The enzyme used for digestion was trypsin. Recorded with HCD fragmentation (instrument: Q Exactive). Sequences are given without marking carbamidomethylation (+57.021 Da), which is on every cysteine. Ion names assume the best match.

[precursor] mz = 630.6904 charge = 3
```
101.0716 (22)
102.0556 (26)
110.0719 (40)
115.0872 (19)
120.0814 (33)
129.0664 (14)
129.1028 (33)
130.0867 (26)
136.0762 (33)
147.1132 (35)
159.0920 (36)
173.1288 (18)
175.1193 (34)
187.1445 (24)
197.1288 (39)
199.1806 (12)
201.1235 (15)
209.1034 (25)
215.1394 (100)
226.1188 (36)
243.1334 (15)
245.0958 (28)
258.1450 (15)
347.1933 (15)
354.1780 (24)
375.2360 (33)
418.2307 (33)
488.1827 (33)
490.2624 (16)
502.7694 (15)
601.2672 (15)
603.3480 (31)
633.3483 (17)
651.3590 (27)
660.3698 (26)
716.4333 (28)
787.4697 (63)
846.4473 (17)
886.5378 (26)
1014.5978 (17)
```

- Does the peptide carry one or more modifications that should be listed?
  Reportable modification: yes; a diglycine remnant of ubiquitin on K3.

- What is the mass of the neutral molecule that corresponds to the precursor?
  From (m/z − 1.00728) × 3 we get 1889.049 Da.

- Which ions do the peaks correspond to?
  - 175.12: y1
- 375.24: y3
- 490.26: y4
- 603.35: y5
- 716.43: y6
- 787.47: y7
- 886.54: y8
- 1014.60: y9
- 209.10: b2
- 651.36: b5
- 502.77: b8++
- 633.35: b5-H2O
- 354.18: internal PQQ
- 101.07: imm Q
- 110.07: imm H

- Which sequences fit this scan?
  AHK(+114.04)TVPQQVALLDSLR, probability 99%

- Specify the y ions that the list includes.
  y1, y3, y4, y5, y6, y7, y8 and y9.